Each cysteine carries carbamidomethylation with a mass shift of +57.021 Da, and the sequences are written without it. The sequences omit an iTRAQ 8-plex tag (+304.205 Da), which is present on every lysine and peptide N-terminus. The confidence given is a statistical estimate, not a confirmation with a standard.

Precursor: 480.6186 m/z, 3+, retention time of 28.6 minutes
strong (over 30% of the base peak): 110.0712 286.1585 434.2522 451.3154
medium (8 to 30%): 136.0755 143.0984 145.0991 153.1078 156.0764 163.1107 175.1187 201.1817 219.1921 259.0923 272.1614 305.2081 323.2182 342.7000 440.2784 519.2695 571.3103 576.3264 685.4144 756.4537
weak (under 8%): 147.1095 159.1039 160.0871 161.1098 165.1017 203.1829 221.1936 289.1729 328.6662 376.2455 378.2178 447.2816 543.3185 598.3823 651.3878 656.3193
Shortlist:
1) EHLASFK - 99%
Calculated monoisotopic mass: 1438.8394 Da
Precursor mass error: -3.7 ppm
Bonds covered: 6 of 6
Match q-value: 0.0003
Protein: Aminomethyltransferase (C7M84_020794, A0A3R7LS18)
Location: 157-163
Order not shown by the fragments: none
Interpreted peaks: 110.0712 = immonium H, 286.1585 = b(2)^2+, 305.2081 = whole tag, 342.7000 = b(3)^2+, 378.2178 = b(4)^2+, 434.2522 = b(1), 451.3154 = y(1), 543.3185 = a(2), 571.3103 = b(2), 598.3823 = y(2), 685.4144 = y(3), 756.4537 = y(4)

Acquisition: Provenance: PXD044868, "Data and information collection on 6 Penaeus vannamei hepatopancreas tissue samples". Taxonomy: Penaeus vannamei. The sample: material: hepatopancreas; treatment: white spot syndrome virus infection; time: 12 h post infection. Digestion protease: trypsin. The instrument in this experiment was Q Exactive HF.